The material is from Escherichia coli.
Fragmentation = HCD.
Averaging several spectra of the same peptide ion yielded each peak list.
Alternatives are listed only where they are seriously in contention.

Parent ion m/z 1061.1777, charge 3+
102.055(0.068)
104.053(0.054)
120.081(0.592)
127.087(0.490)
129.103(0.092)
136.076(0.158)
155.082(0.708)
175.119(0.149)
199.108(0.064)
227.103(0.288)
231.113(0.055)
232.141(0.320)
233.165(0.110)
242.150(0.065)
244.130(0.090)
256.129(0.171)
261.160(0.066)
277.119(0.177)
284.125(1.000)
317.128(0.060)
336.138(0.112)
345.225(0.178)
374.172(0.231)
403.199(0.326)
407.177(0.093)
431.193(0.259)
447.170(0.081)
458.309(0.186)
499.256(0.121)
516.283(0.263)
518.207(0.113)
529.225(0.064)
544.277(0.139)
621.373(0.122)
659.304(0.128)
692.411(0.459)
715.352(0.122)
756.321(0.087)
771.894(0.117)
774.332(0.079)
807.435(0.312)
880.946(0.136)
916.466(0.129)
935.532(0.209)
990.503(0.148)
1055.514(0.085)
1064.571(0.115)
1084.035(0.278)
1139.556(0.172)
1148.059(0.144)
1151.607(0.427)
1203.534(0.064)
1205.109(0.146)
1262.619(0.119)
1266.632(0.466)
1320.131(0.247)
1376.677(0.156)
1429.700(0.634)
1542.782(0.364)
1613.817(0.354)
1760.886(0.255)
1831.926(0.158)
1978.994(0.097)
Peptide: GPEFLDDLQGMFAFALYDSEKDAYLIGR (confident)
Modifications: none
Molecular formula: C146H213N33O45S
Monoisotopic mass: 3180.5114 Da
Source protein: Asparagine synthetase B [glutamine-hydrolyzing] (asnB, P22106)
Order not fixed by the main ion series: G1-P2
Ions assigned: 175.12 (y1); 232.14 (y2); 345.23 (y3); 458.31 (y4); 621.37 (y5); 692.41 (y6); 807.44 (y7); 935.53 (y8); 1064.57 (y9); 1151.61 (y10); 1266.63 (y11); 1429.70 (y12); 715.35 (y12++); 1542.78 (y13); 771.89 (y13++); 1613.82 (y14); 1760.89 (y15); 880.95 (y15++); 1831.93 (y16); 916.47 (y16++); 1978.99 (y17); 1055.51 (y18++); 1084.04 (y19++); 1148.06 (y20++); 155.08 (b2); 284.13 (b3); 431.19 (b4); 544.28 (b5); 659.30 (b6); 774.33 (b7); 1203.53 (b11); 1139.56 (y20-NH3++); 756.32 (b7-H2O); 127.09 (a2); 256.13 (a3); 403.20 (a4); 516.28 (a5); 199.11 (internal PE-CO); 227.10 (internal PE); 233.17 (internal FL-CO); 242.15 (internal LQ); 244.13 (internal KD); 261.16 (internal FL); 277.12 (internal EF); 317.13 (internal QGM); 336.14 (internal GMF); 374.17 (internal PEF); 407.18 (internal GMFA); 102.06 (imm E); 104.05 (imm M); 120.08 (imm F); 136.08 (imm Y)